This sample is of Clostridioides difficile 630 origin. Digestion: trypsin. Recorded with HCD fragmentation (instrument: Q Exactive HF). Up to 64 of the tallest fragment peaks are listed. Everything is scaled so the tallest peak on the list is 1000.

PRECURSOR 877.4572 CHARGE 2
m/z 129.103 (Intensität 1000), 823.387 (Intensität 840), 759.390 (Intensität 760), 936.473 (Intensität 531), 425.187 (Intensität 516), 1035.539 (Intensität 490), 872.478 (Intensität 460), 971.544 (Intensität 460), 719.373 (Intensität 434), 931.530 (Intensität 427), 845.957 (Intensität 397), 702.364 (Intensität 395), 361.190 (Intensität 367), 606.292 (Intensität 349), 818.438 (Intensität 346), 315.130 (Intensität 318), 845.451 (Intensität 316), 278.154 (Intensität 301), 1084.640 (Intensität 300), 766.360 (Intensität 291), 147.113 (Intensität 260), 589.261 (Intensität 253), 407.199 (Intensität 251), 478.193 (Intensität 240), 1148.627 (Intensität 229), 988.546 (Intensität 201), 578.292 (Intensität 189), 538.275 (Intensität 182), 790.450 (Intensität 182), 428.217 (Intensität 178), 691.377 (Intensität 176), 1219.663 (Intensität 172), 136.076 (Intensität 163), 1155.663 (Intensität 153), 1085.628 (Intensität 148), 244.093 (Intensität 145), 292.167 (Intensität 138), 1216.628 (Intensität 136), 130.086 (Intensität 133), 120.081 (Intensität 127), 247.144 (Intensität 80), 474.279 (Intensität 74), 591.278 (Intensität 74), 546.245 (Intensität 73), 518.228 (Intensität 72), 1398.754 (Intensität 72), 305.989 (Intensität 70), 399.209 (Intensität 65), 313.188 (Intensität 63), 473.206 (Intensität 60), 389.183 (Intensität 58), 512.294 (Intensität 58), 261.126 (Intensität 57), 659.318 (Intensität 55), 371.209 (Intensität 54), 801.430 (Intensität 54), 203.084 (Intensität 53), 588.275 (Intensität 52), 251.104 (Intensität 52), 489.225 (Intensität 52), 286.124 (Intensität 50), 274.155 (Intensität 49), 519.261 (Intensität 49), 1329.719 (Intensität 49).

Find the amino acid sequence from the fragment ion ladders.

Precursor m/z 877.4572, charge 2+, neutral mass 1752.900 Da.

y ladder from the C-terminus, baseline water + proton = 19.018:
y1 147.113: +128.095 = K
y2 278.154: +131.041 = M
y3 425.187: +147.033 = M(+15.99)
y4 538.275: +113.088 = L/I
y6 766.360: +228.085 = a gap (could be M + P, or N + N, in either order)
y7 823.387: +57.027 = G
y8 936.473: +113.086 = L/I
y9 1035.539: +99.066 = V
y10 1148.627: +113.088 = L/I
y11 1219.663: +71.036 = A
Delta mass, final y ion to intact peptide (MH+): 534.24 = a stretch that the mass alone does not identify

The b ladder begins at 1.007 (a proton) and is read from the N-terminus:
b2 292.167: +291.160 = a gap (could be K + Y, in either order)
b3 407.199: +115.032 = D
b5 606.292: +199.093 = a gap (could be A + Q, in either order)
b6 719.373: +113.081 = L/I
b7 818.438: +99.065 = V
b8 931.530: +113.092 = L/I
b9 988.546: +57.016 = G
b11 1216.628: +228.082 = a gap (could be M + P, or N + N, in either order)
b12 1329.719: +113.091 = L/I
Going from the last b ion to the whole peptide (MH+ minus water): 406.18 = a stretch that the mass alone does not identify

From b 407.199, y 1219.663 and the neutral mass: 128.05 = Q

What the steps support is [gap 291.160]DQALVLG[gap 228.082]LM(ox)MK; they leave the rest open. L stands for leucine or isoleucine, which have the same mass.

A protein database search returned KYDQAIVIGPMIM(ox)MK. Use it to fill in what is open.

KY accounts for the 291.160 gap (calc. 291.158).
PM accounts for the 228.082 gap (calc. 228.093).
Total: 1752.898 Da calculated, 1752.900 Da from the precursor.

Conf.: near certain, 98%
Identified fragments: y1-H2O at 129.10 | y1-NH3 at 130.09 | immonium Y at 136.08 | y1 at 147.11 | internal DQ at 244.09 | y2-NH3 at 261.13 | b2-H2O at 274.16 | y2 at 278.15 | internal GPM at 286.12 | b2 at 292.17 | internal QAI at 313.19 | internal DQA at 315.13 | y3-CH4SO at 361.19 | b3-H2O at 389.18 | internal IGPM at 399.21 | b3 at 407.20 | y3 at 425.19 | internal DQAI at 428.22 | internal YDQA at 478.19 | b4-NH3 at 518.23 | y4 at 538.28 | a5 at 578.29 | b5-H2O at 588.28 | b5-NH3 at 589.26 | b5 at 606.29 | a6 at 691.38 | y6-CH4SO at 702.36 | b6 at 719.37 | y7-CH4SO at 759.39 | y6 at 766.36 | a7 at 790.45 | b7 at 818.44 | y7 at 823.39 | y8-CH4SO at 872.48 | b8 at 931.53 | y8 at 936.47 | y9-CH4SO at 971.54 | b9 at 988.55 | y9 at 1035.54 | y10 at 1148.63 | y11-CH4SO at 1155.66 | b11 at 1216.63 | y11 at 1219.66 | b12 at 1329.72 | y13-CH4SO at 1398.75